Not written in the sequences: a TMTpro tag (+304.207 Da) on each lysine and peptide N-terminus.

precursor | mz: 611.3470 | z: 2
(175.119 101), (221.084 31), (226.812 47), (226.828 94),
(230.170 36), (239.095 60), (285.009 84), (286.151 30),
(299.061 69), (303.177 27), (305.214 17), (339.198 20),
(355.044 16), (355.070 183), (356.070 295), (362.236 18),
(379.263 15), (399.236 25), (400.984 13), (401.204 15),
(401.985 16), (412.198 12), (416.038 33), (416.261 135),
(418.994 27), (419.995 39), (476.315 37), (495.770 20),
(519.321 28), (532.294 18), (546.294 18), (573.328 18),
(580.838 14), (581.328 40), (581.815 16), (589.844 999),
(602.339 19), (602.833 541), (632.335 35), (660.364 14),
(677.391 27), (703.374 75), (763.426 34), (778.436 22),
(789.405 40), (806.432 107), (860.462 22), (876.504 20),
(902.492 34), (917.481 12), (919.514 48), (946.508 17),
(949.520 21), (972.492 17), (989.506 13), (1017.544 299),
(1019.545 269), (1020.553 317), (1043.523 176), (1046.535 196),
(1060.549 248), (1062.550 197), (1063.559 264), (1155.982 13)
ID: GR[Deamidated]ASELQR, 0.85; alternatively none of these, 0.15
Monoisotopic mass: 1220.6798 Da; Matched intensity: 25%; Neutral mass: 1220.679 Da; Residues the ladder does not order: none
Fragment annotation: 175.119 -> y1, 303.177 -> y2, 416.261 -> y3, 632.335 -> y5, 703.374 -> y6, 860.462 -> y7, 362.236 -> b1, 519.321 -> b2, 677.391 -> b4, 339.198 -> b4^2, 806.432 -> b5, 919.514 -> b6, 286.151 -> y2-17, 399.236 -> y3-17, 573.328 -> b3-17, 660.364 -> b4-17, 789.405 -> b5-17, 902.492 -> b6-17, 778.436 -> a5, 602.339 -> parent-18^2, 602.833 -> parent-17^2, 401.204 -> int ASEL, 305.214 -> cleaved tag

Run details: Proteolysis: trypsin. The instrument used was Orbitrap Fusion Lumos.